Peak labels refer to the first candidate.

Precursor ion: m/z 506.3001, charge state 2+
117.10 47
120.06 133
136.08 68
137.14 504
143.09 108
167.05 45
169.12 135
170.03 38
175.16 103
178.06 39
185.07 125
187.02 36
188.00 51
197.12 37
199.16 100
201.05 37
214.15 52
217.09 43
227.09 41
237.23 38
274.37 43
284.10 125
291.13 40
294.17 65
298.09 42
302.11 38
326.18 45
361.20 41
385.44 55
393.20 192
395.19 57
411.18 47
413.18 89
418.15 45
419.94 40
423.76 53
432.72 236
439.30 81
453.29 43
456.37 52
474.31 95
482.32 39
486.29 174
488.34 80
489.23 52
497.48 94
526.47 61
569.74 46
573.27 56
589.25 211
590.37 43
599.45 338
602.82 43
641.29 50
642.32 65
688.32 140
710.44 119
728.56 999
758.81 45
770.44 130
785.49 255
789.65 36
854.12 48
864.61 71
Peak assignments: {"185.07": "y1", "298.09": "y2", "486.29": "y4", "599.45": "y5", "728.56": "y6", "864.61": "y7", "432.72": "y7(2+)", "284.10": "b2", "413.18": "b3", "526.47": "b4", "167.05": "y1-H2O", "710.44": "y6-H2O", "395.19": "b3-H2O", "497.48": "prec-H2O(2+)"}
Best match: FK(+8.01)ELSTLR(+10.01)
How sure: near certain
Modifications: a heavy SILAC label on K2 and a heavy SILAC label on R8 | Monoisotopic mass: 1010.5879 Da | Error: -2.3 ppm | Explained intensity: 40% | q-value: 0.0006 | Species: Homo sapiens | Precursor neutral mass: 1010.586 Da | Stretches of unproven order: S5-T6

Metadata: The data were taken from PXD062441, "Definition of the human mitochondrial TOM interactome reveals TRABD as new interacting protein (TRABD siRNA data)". Biological source: Homo sapiens. Experimental condition: strain: HEK293 Flp-In T-REx; material: whole cell lysate; medium: SILAC DMEM high glucose with 10% dialyzed FBS; time: 72 h after siRNA transfection; silac mix: TRABD siRNA versus non-targeting siRNA. Proteolytic enzyme: trypsin. The instrument was Orbitrap Ascend, and the fragmentation method was HCD. Fragment masses are of low resolution, good to about 0.5 m/z.